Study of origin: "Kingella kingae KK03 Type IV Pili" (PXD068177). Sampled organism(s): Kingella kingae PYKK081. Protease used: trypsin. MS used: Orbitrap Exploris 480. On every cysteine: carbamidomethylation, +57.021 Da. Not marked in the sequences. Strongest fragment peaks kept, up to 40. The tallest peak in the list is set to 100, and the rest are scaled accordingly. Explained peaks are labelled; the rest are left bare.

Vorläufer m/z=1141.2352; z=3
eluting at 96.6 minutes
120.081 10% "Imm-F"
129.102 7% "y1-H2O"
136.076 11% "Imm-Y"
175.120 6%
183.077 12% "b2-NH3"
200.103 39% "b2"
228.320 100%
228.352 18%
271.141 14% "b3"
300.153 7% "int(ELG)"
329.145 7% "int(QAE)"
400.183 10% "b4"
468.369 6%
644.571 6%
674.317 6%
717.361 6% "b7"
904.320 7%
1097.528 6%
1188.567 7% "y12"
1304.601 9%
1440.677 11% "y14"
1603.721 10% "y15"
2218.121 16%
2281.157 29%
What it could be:
- AQAELGFVEAQYILATLYHDGEGTAQDIAQAK - 60%
- something else - 40%
Neutral mass: 3420.684 Da